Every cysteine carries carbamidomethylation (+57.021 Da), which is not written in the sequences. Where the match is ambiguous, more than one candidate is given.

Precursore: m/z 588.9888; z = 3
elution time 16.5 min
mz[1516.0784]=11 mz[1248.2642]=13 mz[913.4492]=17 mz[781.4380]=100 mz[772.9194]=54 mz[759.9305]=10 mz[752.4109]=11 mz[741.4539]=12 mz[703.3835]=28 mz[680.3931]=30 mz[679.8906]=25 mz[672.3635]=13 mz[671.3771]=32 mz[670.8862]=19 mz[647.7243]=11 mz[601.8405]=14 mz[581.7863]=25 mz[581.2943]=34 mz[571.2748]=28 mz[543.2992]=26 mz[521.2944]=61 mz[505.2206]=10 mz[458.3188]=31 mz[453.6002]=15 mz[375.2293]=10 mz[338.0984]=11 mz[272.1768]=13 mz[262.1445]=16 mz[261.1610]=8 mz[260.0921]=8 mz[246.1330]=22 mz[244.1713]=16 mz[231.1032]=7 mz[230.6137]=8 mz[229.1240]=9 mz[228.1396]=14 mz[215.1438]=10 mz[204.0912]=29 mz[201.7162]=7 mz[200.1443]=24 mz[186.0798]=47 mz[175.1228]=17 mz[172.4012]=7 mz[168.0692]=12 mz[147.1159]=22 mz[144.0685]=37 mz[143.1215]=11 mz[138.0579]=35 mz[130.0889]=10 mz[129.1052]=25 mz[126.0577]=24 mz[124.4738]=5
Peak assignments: no assignments
Candidates: unidentified

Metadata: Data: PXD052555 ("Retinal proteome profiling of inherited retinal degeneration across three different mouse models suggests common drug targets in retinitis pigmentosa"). Sample source (organism): Mus musculus. Sample details: material: retina; genotype: wild type; health: healthy; time: postnatal day 38; setting: dark rearing to postnatal day 28, then cyclic light rearing for 9 days; sex: female. enzyme=trypsin. Measured on Q Exactive (HCD).